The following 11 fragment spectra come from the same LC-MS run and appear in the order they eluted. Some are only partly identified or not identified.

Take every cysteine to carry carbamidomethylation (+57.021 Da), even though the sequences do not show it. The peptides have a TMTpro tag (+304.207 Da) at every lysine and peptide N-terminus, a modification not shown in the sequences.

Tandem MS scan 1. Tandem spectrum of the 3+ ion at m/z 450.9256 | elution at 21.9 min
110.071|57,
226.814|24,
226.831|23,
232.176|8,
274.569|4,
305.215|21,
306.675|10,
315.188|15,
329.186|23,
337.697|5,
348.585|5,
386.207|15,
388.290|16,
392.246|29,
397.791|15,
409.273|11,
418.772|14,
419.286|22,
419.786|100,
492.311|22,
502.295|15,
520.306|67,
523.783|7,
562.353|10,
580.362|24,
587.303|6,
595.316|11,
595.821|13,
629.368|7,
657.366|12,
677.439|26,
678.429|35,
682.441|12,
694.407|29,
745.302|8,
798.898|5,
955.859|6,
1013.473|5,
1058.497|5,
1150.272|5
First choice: no peptide assigned

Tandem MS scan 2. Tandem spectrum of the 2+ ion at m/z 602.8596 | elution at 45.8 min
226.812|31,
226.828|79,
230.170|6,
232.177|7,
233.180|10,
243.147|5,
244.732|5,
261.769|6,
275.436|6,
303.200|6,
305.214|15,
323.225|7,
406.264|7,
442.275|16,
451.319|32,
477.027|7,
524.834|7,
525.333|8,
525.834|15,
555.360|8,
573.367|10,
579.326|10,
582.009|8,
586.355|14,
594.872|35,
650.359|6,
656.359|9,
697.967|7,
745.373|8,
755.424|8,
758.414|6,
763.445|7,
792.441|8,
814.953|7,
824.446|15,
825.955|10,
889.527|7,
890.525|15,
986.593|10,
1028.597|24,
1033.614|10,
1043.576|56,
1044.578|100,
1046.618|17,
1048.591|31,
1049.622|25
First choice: HIAYLGAR - 90%
Calculated monoisotopic mass: 1203.7049 Da; Share of listed intensity explained: 8%; Bond coverage: 3 of 7
Annotated peaks:
226.812|31 (none),
226.828|79 (none),
230.170|6 (none),
232.177|7 (none),
233.180|10 (none),
243.147|5 (none),
244.732|5 (none),
261.769|6 (none),
275.436|6 (none),
303.200|6 (none),
305.214|15 (intact tag),
323.225|7 (none),
406.264|7 (none),
442.275|16 (b1),
451.319|32 (none),
477.027|7 (none),
524.834|7 (none),
525.333|8 (none),
525.834|15 (none),
555.360|8 (b2),
573.367|10 (none),
579.326|10 (y5),
582.009|8 (none),
586.355|14 (none),
594.872|35 (none),
650.359|6 (y6),
656.359|9 (none),
697.967|7 (none),
745.373|8 (none),
755.424|8 (none),
758.414|6 (none),
763.445|7 (y7),
792.441|8 (none),
814.953|7 (none),
824.446|15 (none),
825.955|10 (none),
889.527|7 (none),
890.525|15 (none),
986.593|10 (none),
1028.597|24 (none),
1033.614|10 (none),
1043.576|56 (none),
1044.578|100 (none),
1046.618|17 (none),
1048.591|31 (none),
1049.622|25 (none)

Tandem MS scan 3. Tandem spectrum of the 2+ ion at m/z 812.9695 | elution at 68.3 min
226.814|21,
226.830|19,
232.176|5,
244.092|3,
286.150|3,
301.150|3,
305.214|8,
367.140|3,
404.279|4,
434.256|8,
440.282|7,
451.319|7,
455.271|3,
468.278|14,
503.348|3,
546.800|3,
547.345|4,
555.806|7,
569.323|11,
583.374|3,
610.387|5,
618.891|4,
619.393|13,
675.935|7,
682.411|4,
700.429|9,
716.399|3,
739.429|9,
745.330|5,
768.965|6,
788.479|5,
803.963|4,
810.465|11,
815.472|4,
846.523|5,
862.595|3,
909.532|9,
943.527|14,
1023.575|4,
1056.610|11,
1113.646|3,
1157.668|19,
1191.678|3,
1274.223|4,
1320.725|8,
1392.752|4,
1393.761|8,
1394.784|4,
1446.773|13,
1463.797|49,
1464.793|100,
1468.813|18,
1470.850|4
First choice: YTLGAVNSVIQR - 99%
Calculated monoisotopic mass: 1623.9269 Da; Share of listed intensity explained: 28%; Bond coverage: 7 of 11
Annotated peaks:
226.814|21 (none),
226.830|19 (none),
232.176|5 (none),
244.092|3 (none),
286.150|3 (y2-NH3),
301.150|3 (VNS internal),
305.214|8 (intact tag),
367.140|3 (none),
404.279|4 (none),
434.256|8 (none),
440.282|7 (a1),
451.319|7 (none),
455.271|3 (none),
468.278|14 (b1),
503.348|3 (none),
546.800|3 (none),
547.345|4 (none),
555.806|7 (none),
569.323|11 (b2),
583.374|3 (none),
610.387|5 (none),
618.891|4 (none),
619.393|13 (none),
675.935|7 (none),
682.411|4 (b3),
700.429|9 (none),
716.399|3 (y6),
739.429|9 (b4),
745.330|5 (none),
768.965|6 (none),
788.479|5 (none),
803.963|4 (parent-H2O++),
810.465|11 (b5),
815.472|4 (y7),
846.523|5 (none),
862.595|3 (none),
909.532|9 (b6),
943.527|14 (y9),
1023.575|4 (b7),
1056.610|11 (y10),
1113.646|3 (none),
1157.668|19 (y11),
1191.678|3 (b9-H2O),
1274.223|4 (none),
1320.725|8 (none),
1392.752|4 (none),
1393.761|8 (none),
1394.784|4 (none),
1446.773|13 (none),
1463.797|49 (none),
1464.793|100 (none),
1468.813|18 (none),
1470.850|4 (none)

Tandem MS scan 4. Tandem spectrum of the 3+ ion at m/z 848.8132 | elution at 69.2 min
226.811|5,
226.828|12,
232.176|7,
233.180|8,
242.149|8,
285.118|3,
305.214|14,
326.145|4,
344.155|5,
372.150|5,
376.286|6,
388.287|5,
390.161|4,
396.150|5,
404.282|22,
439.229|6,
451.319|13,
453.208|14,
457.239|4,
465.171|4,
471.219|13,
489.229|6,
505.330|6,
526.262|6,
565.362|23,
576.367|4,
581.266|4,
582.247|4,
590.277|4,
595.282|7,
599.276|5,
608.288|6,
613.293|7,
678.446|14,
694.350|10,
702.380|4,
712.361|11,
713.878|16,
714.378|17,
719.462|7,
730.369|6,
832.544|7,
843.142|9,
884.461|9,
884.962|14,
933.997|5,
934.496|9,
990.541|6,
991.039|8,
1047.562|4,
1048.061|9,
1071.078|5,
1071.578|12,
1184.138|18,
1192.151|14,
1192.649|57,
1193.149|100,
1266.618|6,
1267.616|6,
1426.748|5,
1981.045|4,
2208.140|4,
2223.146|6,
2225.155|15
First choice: VTATYSLRDDGGLNVINK - 99%
Calculated monoisotopic mass: 2543.4204 Da; Share of listed intensity explained: 33%; Bond coverage: 8 of 17
Annotated peaks:
226.811|5 (none),
226.828|12 (none),
232.176|7 (none),
233.180|8 (none),
242.149|8 (none),
285.118|3 (none),
305.214|14 (intact tag),
326.145|4 (none),
344.155|5 (none),
372.150|5 (none),
376.286|6 (a1),
388.287|5 (none),
390.161|4 (none),
396.150|5 (none),
404.282|22 (b1),
439.229|6 (none),
451.319|13 (y1),
453.208|14 (none),
457.239|4 (none),
465.171|4 (none),
471.219|13 (none),
489.229|6 (none),
505.330|6 (b2),
526.262|6 (none),
565.362|23 (y2),
576.367|4 (b3),
581.266|4 (none),
582.247|4 (none),
590.277|4 (none),
595.282|7 (none),
599.276|5 (none),
608.288|6 (none),
613.293|7 (none),
678.446|14 (y3),
694.350|10 (none),
702.380|4 (none),
712.361|11 (none),
713.878|16 (b10++),
714.378|17 (b10++ isotope),
719.462|7 (none),
730.369|6 (none),
832.544|7 (none),
843.142|9 (parent-NH3+++),
884.461|9 (b14++),
884.962|14 (b14++ isotope),
933.997|5 (b15++),
934.496|9 (b15++ isotope),
990.541|6 (b16++),
991.039|8 (b16++ isotope),
1047.562|4 (b17++),
1048.061|9 (b17++ isotope),
1071.078|5 (y17++),
1071.578|12 (none),
1184.138|18 (none),
1192.151|14 (none),
1192.649|57 (none),
1193.149|100 (none),
1266.618|6 (none),
1267.616|6 (none),
1426.748|5 (b10),
1981.045|4 (none),
2208.140|4 (none),
2223.146|6 (none),
2225.155|15 (none)

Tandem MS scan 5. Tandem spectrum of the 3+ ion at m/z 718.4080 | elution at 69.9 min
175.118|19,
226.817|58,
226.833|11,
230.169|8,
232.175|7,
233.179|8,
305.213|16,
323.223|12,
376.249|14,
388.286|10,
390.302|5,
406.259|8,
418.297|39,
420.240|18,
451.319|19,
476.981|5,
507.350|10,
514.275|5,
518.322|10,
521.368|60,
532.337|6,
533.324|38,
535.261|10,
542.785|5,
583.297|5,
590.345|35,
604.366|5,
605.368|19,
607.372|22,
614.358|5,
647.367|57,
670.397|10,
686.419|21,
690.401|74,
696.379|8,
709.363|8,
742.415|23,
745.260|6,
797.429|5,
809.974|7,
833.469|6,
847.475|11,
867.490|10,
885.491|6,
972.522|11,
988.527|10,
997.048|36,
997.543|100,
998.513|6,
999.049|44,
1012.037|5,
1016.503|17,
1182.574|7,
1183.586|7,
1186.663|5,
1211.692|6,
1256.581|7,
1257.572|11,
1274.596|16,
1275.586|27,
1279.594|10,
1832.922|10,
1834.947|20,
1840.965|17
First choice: DDKTLSTNPLVWR - 75% / another sequence or form - 25%
Annotated peaks:
175.118|19 (y1),
226.817|58 (none),
226.833|11 (none),
230.169|8 (none),
232.175|7 (none),
233.179|8 (none),
305.213|16 (intact tag),
323.223|12 (none),
376.249|14 (none),
388.286|10 (none),
390.302|5 (none),
406.259|8 (none),
418.297|39 (none),
420.240|18 (b1),
451.319|19 (none),
476.981|5 (none),
507.350|10 (none),
514.275|5 (none),
518.322|10 (none),
521.368|60 (none),
532.337|6 (none),
533.324|38 (none),
535.261|10 (b2),
542.785|5 (none),
583.297|5 (none),
590.345|35 (none),
604.366|5 (none),
605.368|19 (none),
607.372|22 (none),
614.358|5 (none),
647.367|57 (none),
670.397|10 (y5),
686.419|21 (none),
690.401|74 (none),
696.379|8 (none),
709.363|8 (none),
742.415|23 (b8++),
745.260|6 (none),
797.429|5 (none),
809.974|7 (y11++),
833.469|6 (none),
847.475|11 (b10++),
867.490|10 (y12++),
885.491|6 (y7),
972.522|11 (y8),
988.527|10 (none),
997.048|36 (none),
997.543|100 (none),
998.513|6 (none),
999.049|44 (none),
1012.037|5 (none),
1016.503|17 (none),
1182.574|7 (none),
1183.586|7 (none),
1186.663|5 (y10),
1211.692|6 (none),
1256.581|7 (none),
1257.572|11 (none),
1274.596|16 (none),
1275.586|27 (none),
1279.594|10 (none),
1832.922|10 (none),
1834.947|20 (none),
1840.965|17 (none)

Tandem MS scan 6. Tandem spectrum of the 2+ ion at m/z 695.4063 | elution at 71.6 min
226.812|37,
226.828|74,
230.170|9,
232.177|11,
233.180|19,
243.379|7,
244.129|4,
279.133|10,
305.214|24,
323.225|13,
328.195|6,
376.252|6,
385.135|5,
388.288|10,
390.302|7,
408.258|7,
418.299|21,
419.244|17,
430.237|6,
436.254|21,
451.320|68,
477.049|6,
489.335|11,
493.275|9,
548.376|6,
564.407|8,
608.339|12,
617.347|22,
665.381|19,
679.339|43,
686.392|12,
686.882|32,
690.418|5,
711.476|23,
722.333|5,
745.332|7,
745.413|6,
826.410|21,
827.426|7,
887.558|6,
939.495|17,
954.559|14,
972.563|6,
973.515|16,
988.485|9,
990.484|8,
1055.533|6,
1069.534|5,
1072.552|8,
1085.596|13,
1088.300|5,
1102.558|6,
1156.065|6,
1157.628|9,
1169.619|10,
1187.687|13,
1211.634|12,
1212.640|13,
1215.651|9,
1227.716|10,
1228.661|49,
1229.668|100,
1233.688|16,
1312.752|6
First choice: unassigned

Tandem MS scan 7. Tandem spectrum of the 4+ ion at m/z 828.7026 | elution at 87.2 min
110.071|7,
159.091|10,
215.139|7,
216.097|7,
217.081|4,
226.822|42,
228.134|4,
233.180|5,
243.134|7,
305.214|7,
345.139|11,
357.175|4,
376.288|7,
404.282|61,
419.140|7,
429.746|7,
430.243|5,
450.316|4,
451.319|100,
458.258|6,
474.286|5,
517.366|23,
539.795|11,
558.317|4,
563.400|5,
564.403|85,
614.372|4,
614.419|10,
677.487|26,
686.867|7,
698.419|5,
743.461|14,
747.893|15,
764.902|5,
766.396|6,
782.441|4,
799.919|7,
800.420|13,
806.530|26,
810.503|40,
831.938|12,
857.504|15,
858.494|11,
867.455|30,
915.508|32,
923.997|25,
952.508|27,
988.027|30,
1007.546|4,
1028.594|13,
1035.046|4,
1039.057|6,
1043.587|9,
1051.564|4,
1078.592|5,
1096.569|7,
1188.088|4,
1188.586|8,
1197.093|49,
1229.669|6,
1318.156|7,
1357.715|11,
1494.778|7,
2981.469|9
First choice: VLPENWWQHPAALGATDSDIEIIK - 99%
Calculated monoisotopic mass: 3310.7847 Da; Share of listed intensity explained: 69%; Bond coverage: 19 of 23
Annotated peaks:
110.071|7 (imm(H)),
159.091|10 (imm(W)),
215.139|7 (IE-CO internal),
216.097|7 (none),
217.081|4 (TD internal),
226.822|42 (none),
228.134|4 (none),
233.180|5 (none),
243.134|7 (IE internal),
305.214|7 (intact tag),
345.139|11 (GATD internal),
357.175|4 (none),
376.288|7 (a1),
404.282|61 (b1),
419.140|7 (TDSD internal),
429.746|7 (none),
430.243|5 (none),
450.316|4 (none),
451.319|100 (y1),
458.258|6 (none),
474.286|5 (none),
517.366|23 (b2),
539.795|11 (none),
558.317|4 (none),
563.400|5 (none),
564.403|85 (y2),
614.372|4 (none),
614.419|10 (b3),
677.487|26 (y3),
686.867|7 (none),
698.419|5 (none),
743.461|14 (b4),
747.893|15 (b9++),
764.902|5 (none),
766.396|6 (none),
782.441|4 (none),
799.919|7 (none),
800.420|13 (none),
806.530|26 (y4),
810.503|40 (none),
831.938|12 (b11++),
857.504|15 (b5),
858.494|11 (none),
867.455|30 (b12++),
915.508|32 (none),
923.997|25 (b13++),
952.508|27 (b14++),
988.027|30 (b15++),
1007.546|4 (none),
1028.594|13 (none),
1035.046|4 (none),
1039.057|6 (none),
1043.587|9 (b6),
1051.564|4 (none),
1078.592|5 (none),
1096.569|7 (none),
1188.088|4 (b19-H2O++),
1188.586|8 (b19-NH3++),
1197.093|49 (b19++),
1229.669|6 (b7),
1318.156|7 (b21++),
1357.715|11 (b8),
1494.778|7 (b9),
2981.469|9 (none)

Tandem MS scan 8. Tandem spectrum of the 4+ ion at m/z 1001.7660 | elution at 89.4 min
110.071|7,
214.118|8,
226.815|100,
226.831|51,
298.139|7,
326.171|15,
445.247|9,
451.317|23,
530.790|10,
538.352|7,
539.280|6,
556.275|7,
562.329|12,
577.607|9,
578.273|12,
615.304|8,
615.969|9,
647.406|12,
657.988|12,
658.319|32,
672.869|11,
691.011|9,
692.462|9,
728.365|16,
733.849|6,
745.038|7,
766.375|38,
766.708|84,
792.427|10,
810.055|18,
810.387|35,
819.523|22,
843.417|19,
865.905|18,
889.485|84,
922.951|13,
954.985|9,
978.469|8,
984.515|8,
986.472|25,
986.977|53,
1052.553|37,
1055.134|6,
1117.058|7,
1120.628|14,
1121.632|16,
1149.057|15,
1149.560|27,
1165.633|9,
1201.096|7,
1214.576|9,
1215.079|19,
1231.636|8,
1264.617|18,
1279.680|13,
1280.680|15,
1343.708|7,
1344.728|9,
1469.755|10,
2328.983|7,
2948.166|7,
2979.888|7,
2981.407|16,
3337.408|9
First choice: RGQDDAIM[+15.9949]EEHQIQPIDMVVVNLYPFAQTVAR - 90%
Calculated monoisotopic mass: 4003.0256 Da; Share of listed intensity explained: 51%; Bond coverage: 11 of 31
Annotated peaks:
110.071|7 (imm(H)),
214.118|8 (none),
226.815|100 (none),
226.831|51 (none),
298.139|7 (none),
326.171|15 (PID internal),
445.247|9 (y8++),
451.317|23 (none),
530.790|10 (b7++),
538.352|7 (none),
539.280|6 (none),
556.275|7 (PIDMV internal),
562.329|12 (none),
577.607|9 (b12+++),
578.273|12 (none),
615.304|8 (b13+++),
615.969|9 (none),
647.406|12 (none),
657.988|12 (b14+++),
658.319|32 (none),
672.869|11 (none),
691.011|9 (none),
692.462|9 (none),
728.365|16 (none),
733.849|6 (none),
745.038|7 (none),
766.375|38 (b17+++),
766.708|84 (b17+++ isotope),
792.427|10 (y7),
810.055|18 (b18+++),
810.387|35 (b18+++ isotope),
819.523|22 (none),
843.417|19 (none),
865.905|18 (b12++),
889.485|84 (y8),
922.951|13 (none),
954.985|9 (none),
978.469|8 (none),
984.515|8 (none),
986.472|25 (b14++),
986.977|53 (b14++ isotope),
1052.553|37 (y9),
1055.134|6 (none),
1117.058|7 (none),
1120.628|14 (none),
1121.632|16 (none),
1149.057|15 (b17++),
1149.560|27 (b17++ isotope),
1165.633|9 (y10),
1201.096|7 (none),
1214.576|9 (b18++),
1215.079|19 (b18++ isotope),
1231.636|8 (none),
1264.617|18 (none),
1279.680|13 (y11),
1280.680|15 (y11 isotope),
1343.708|7 (none),
1344.728|9 (none),
1469.755|10 (none),
2328.983|7 (none),
2948.166|7 (none),
2979.888|7 (none),
2981.407|16 (none),
3337.408|9 (none)

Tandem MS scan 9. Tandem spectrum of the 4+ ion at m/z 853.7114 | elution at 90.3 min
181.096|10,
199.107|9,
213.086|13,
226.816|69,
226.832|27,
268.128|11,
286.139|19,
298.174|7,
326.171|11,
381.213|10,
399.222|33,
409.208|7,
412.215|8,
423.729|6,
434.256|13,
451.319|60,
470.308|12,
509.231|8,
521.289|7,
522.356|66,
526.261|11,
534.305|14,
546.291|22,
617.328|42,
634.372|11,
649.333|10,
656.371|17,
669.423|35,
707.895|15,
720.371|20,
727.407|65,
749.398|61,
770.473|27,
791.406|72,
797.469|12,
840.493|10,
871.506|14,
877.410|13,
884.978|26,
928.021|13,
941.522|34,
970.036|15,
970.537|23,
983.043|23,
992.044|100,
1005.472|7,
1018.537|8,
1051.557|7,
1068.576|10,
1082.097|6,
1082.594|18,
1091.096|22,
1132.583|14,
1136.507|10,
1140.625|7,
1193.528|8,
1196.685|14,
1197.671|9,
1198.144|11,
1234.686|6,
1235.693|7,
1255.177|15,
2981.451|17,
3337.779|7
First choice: ESIDPIEAVRPAWLTPTVNNIAADLM[+15.9949]VR - 99%
Calculated monoisotopic mass: 3410.8193 Da; Share of listed intensity explained: 49%; Bond coverage: 15 of 27
Annotated peaks:
181.096|10 (none),
199.107|9 (none),
213.086|13 (none),
226.816|69 (none),
226.832|27 (none),
268.128|11 (none),
286.139|19 (none),
298.174|7 (PTV internal),
326.171|11 (IDP internal),
381.213|10 (none),
399.222|33 (TPTV internal),
409.208|7 (none),
412.215|8 (PTVN internal),
423.729|6 (none),
434.256|13 (b1),
451.319|60 (none),
470.308|12 (y4-CH4SO),
509.231|8 (none),
521.289|7 (b2),
522.356|66 (none),
526.261|11 (PTVNN internal),
534.305|14 (y4),
546.291|22 (none),
617.328|42 (none),
634.372|11 (b3),
649.333|10 (y5),
656.371|17 (y6-CH4SO),
669.423|35 (none),
707.895|15 (b10++),
720.371|20 (y6),
727.407|65 (y7-CH4SO),
749.398|61 (b4),
770.473|27 (none),
791.406|72 (y7),
797.469|12 (none),
840.493|10 (y8-CH4SO),
871.506|14 (none),
877.410|13 (none),
884.978|26 (b13++),
928.021|13 (none),
941.522|34 (b14++),
970.036|15 (none),
970.537|23 (none),
983.043|23 (b15-H2O++),
992.044|100 (b15++),
1005.472|7 (none),
1018.537|8 (y9),
1051.557|7 (none),
1068.576|10 (y19-H2O++),
1082.097|6 (b17-H2O++),
1082.594|18 (none),
1091.096|22 (b17++),
1132.583|14 (y10),
1136.507|10 (none),
1140.625|7 (b18++),
1193.528|8 (none),
1196.685|14 (none),
1197.671|9 (none),
1198.144|11 (none),
1234.686|6 (none),
1235.693|7 (none),
1255.177|15 (none),
2981.451|17 (none),
3337.779|7 (none)

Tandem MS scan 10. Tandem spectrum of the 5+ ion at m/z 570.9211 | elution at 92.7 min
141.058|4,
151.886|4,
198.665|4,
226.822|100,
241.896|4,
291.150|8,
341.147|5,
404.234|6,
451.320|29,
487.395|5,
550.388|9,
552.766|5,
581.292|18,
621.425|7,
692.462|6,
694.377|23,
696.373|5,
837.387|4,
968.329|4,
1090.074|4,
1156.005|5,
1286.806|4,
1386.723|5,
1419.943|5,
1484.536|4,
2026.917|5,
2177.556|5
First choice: EM[+15.9949]LIADGIDPNELLNSLAAVK - 90%
Calculated monoisotopic mass: 2849.5705 Da; Share of listed intensity explained: 34%; Bond coverage: 6 of 20
Annotated peaks:
141.058|4 (none),
151.886|4 (none),
198.665|4 (none),
226.822|100 (none),
241.896|4 (none),
291.150|8 (none),
341.147|5 (PNE internal),
404.234|6 (none),
451.320|29 (y1),
487.395|5 (none),
550.388|9 (y2),
552.766|5 (none),
581.292|18 (b2),
621.425|7 (y3),
692.462|6 (y4),
694.377|23 (b3),
696.373|5 (none),
837.387|4 (none),
968.329|4 (none),
1090.074|4 (none),
1156.005|5 (none),
1286.806|4 (none),
1386.723|5 (none),
1419.943|5 (none),
1484.536|4 (none),
2026.917|5 (none),
2177.556|5 (none)

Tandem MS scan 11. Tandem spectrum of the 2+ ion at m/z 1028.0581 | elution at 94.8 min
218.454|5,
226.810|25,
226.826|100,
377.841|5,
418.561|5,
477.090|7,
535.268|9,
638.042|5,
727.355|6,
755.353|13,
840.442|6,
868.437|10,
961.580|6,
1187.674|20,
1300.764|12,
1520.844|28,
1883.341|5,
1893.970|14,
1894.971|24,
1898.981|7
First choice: DDGYLPEALLNYLVR - 90%
Calculated monoisotopic mass: 2054.1009 Da; Share of listed intensity explained: 35%; Bond coverage: 4 of 14
Annotated peaks:
218.454|5 (none),
226.810|25 (none),
226.826|100 (none),
377.841|5 (none),
418.561|5 (none),
477.090|7 (none),
535.268|9 (b2),
638.042|5 (none),
727.355|6 (a4),
755.353|13 (b4),
840.442|6 (a5),
868.437|10 (b5),
961.580|6 (y8),
1187.674|20 (y10),
1300.764|12 (y11),
1520.844|28 (y13),
1883.341|5 (none),
1893.970|14 (none),
1894.971|24 (none),
1898.981|7 (none)

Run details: The peptides result from digestion with trypsin. Run on Orbitrap Fusion Lumos.